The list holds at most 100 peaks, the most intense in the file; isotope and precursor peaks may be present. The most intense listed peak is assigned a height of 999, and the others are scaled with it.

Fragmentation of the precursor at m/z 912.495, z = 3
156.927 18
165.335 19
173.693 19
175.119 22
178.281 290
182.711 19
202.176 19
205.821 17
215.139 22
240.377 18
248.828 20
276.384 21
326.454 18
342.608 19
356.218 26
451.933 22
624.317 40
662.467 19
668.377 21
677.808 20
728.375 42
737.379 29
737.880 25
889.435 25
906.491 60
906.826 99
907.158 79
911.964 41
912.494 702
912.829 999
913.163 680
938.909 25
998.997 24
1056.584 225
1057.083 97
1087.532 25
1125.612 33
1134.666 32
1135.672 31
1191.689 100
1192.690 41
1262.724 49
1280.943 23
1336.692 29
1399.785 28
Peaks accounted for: precursor³⁺ isotope (912.829); precursor³⁺ (912.494); precursor³⁺ 2nd isotope (913.163); y21²⁺ (1056.584); y11 (1191.689); precursor-H2O³⁺ isotope (906.826); y21²⁺ isotope (1057.083); precursor-H2O³⁺ 2nd isotope (907.158); precursor-H2O³⁺ (906.491); y12 (1262.724); b14-H2O²⁺ (728.375); y11 isotope (1192.690); b5 (624.317); y10 (1134.666); y10 isotope (1135.672); b13 (1336.692); b14²⁺ (737.379); y13 (1399.785); b3 (356.218); b14²⁺ isotope (737.880); a2 (215.139); y1 (175.119)
Potential peptides: {"EIIMHPISSAIGSHAGPGTLAIFFLR": "fairly high"}
Modified residues: none; Formula: C126H199N33O33S; Calculated monoisotopic mass: 2734.4629 Da; Bonds covered: 7 of 25; From protein: DegV domain-containing protein YitS (yitS, P70945); Protein positions: 257-282; Order not shown by the fragments: E1-I3, M4-H5, P6-S13, P17-L25

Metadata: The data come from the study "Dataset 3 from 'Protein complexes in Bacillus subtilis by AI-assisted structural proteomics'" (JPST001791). The sample originates from Bacillus subtilis subsp. subtilis str. 168. Sample details: strain: 168; material: cells, soluble proteome; treatment: in-cell crosslinking with DSSO; extract: crosslinked peptides enriched by cation exchange and size exclusion chromatography. Cleavage enzyme: trypsin. Tandem mass spectra were obtained on Orbitrap Fusion Lumos.